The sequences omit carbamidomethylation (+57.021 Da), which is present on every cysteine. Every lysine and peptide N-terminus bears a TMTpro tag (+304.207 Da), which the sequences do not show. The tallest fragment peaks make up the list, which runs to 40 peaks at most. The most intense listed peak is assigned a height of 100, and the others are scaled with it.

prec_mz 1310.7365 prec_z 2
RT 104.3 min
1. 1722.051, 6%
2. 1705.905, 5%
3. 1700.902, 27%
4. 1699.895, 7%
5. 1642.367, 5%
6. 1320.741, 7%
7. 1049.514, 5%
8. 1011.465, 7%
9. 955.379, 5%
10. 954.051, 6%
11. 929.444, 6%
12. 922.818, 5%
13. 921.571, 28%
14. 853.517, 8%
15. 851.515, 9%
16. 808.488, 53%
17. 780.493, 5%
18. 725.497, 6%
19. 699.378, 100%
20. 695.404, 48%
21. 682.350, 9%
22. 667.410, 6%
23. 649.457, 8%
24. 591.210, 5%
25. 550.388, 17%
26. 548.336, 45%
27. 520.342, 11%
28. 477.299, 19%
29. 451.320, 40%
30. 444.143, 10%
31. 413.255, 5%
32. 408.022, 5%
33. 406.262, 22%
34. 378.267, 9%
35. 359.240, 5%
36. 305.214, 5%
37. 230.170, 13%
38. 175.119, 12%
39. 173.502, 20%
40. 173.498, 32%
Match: TAAFLLPILSQIYADGPGEALR
Est. probability: 90%
Modifications: only the fixed ones
Monoisotopic mass: 2619.4597 Da
Intensity explained: 60%
Bond coverage: 9 of 21
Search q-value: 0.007
Precursor neutral mass: 2619.458 Da
Stretches of unproven order: P7-D15, G16-E19, A20-L21
Labelled peaks: 175.119 y1, 359.240 y3, 699.378 y7, 1699.895 y16, 406.262 b1, 477.299 b2, 548.336 b3, 695.404 b4, 808.488 b5, 921.571 b6, 682.350 y7-NH3, 378.267 a1, 520.342 a3, 667.410 a4, 780.493 a5, 305.214 intact tag

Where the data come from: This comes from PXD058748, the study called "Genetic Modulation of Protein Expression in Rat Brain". The sample was obtained from Rattus norvegicus. Digestion enzyme: trypsin. The fragmentation method was HCD, and the measurements were made on Orbitrap Fusion.